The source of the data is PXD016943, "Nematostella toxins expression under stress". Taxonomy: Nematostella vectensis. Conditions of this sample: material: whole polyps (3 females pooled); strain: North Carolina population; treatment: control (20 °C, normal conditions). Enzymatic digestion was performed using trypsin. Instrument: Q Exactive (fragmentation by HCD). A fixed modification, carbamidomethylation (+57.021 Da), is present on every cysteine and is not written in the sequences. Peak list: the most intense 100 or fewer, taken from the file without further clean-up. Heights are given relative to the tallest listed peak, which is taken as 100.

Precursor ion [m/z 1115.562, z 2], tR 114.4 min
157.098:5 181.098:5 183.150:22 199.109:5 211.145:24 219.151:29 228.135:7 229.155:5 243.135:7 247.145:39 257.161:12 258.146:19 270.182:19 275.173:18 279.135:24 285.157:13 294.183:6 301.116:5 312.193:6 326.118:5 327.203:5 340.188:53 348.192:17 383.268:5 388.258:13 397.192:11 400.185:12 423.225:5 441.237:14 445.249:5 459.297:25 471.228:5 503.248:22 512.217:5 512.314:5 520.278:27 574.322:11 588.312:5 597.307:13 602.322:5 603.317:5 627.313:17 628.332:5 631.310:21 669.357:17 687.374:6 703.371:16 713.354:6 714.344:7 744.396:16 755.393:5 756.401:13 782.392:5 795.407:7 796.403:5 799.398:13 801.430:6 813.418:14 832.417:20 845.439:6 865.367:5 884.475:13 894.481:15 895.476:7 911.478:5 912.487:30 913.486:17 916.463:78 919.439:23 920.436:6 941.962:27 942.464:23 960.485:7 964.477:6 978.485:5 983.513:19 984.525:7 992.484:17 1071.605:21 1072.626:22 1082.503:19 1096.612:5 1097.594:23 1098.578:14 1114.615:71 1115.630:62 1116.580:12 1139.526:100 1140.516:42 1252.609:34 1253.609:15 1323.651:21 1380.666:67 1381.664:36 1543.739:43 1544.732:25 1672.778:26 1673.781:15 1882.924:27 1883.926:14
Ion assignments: y2 +QK at 275.17 | y3 +I at 388.26 | y4 +A at 459.30 | y5 +D at 574.32 | y6 +E at 703.37 | y7 +E at 832.42 | y8 +S at 919.44 | y9 +Y at 1082.50 | y10 +G at 1139.53 | y11 +I at 1252.61 | y12 +A at 1323.65 | y13 +G at 1380.67 | y14 +Y at 1543.74 | y15 +E at 1672.78 | y17 +PL at 1882.92 | y17^2 at 941.96 | y18^2 +T at 992.48 | b2 +VF at 247.15 | b3 +T at 348.19 | b4 +P at 445.25 | b6 +LE at 687.37 | b9 +YGA at 978.49 | y2-H2O at 257.16 | y2-NH3 at 258.15 | b6-H2O at 669.36 | b9-H2O at 960.49 | a2 at 219.15 | internal TP-H2O at 181.10 | internal PL-CO at 183.15 | internal TP at 199.11 | internal PL at 211.15 | internal LE at 243.14 | internal TPL-H2O at 294.18 | internal TPL at 312.19 | internal PLE at 340.19 | internal TPLE at 441.24 | internal PLEY at 503.25 | internal PLEYGA at 631.31 | y8 isotope at 920.44 | y17^2 isotope at 942.46 | y11 isotope at 1253.61 | y13 isotope at 1381.66 | y14 isotope at 1544.73 | y15 isotope at 1673.78 | y17 isotope at 1883.93
Assignment: VFTPLEYGAIGYSEEDAIQK
Est. probability: 99%
Mods: none
Calculated monoisotopic mass: 2229.0841 Da
Explained intensity: 55%
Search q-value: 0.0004
From protein: thioredoxin-disulfide reductase (NADPH) (NEMVEDRAFT_v1g188544, A7SDH7)
Residues: 470-489
Taxon: Nematostella vectensis
Order not fixed by the main ion series: V1-F2, Q19-K20